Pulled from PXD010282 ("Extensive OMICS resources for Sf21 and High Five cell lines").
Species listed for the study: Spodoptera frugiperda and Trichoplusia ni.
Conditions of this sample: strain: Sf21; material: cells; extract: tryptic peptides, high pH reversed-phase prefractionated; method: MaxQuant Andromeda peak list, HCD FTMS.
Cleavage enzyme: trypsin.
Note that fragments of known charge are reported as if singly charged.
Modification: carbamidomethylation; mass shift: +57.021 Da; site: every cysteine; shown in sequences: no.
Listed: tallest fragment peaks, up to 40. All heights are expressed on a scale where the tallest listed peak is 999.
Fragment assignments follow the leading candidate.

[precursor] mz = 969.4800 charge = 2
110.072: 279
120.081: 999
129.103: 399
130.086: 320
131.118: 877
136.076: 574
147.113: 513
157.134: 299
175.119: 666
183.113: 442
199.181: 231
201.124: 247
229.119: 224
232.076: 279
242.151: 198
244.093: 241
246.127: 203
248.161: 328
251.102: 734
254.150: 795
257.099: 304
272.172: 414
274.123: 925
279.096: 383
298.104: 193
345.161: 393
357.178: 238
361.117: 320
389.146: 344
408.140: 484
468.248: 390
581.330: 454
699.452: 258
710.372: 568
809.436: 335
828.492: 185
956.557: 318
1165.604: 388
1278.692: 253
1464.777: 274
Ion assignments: 147.113 [y1], 248.161 [y2], 468.248 [y4], 581.330 [y5], 710.372 [y6], 809.436 [y7], 1165.604 [y10], 1278.692 [y11], 1464.777 [y13], 274.123 [b2], 345.161 [b3], 129.103 [y1-18], 130.086 [y1-17], 246.127 [a2], 357.178 [internal-IDQ], 361.117 [internal-CAE], 136.076 [immonium Y]
Candidate: LCAEN[+0.9840]AIDQLVELGYTK
Match confidence: 98%
PTMs: deamidation on N5
Mass error: +0.1 ppm
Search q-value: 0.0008
Neutral mass: 1936.945 Da
Residues whose order the peaks leave open: L1-C2, N5-A6, D8-L10, G14-Y15